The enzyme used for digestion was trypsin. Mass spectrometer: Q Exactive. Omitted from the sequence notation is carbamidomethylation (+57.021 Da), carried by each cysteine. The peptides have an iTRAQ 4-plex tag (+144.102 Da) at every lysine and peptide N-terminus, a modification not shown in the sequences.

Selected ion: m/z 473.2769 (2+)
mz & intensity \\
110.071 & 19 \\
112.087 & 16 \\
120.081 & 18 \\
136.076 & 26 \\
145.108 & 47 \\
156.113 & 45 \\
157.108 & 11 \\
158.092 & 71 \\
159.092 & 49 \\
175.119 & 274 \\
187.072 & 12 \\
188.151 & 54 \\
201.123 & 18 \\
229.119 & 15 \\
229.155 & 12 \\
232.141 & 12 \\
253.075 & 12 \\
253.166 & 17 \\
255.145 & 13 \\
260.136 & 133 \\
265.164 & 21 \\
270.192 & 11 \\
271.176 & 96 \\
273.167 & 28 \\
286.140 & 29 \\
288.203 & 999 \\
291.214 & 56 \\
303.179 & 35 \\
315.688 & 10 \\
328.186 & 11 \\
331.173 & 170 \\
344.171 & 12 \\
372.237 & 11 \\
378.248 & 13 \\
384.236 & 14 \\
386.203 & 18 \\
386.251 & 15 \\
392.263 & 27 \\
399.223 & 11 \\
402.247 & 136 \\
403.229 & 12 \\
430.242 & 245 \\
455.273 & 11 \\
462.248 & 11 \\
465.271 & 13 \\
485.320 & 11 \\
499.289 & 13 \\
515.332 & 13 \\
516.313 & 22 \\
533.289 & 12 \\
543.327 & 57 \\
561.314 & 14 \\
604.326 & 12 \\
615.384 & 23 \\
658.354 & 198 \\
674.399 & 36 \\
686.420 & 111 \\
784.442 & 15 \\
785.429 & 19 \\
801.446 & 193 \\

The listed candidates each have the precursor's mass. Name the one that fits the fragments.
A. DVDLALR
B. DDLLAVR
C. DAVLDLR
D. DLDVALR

DAVLDLR, listed as C. b and y ions matched: 5 for A, 3 for B, 11 for C and 5 for D.

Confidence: 99%
Interpreted peaks: 288.203 y2; 175.119 y1; 430.242 b3; 658.354 b5; 331.173 b2; 402.247 a3; 260.136 b1; 686.420 y6; 271.176 y2-NH3; 158.092 y1-NH3; 543.327 b4; 145.108 cleaved tag; 303.179 a2; 615.384 y5; 516.313 y4; 201.123 LD-CO internal; 386.203 y3-NH3; 112.087 R-NH3 immonium; 229.119 LD internal; 499.289 y4-NH3; 515.332 a4; 403.229 y3; 232.141 a1; 270.192 y2-H2O; 399.223 AVLD internal; 328.186 VLD internal; 157.108 y1-H2O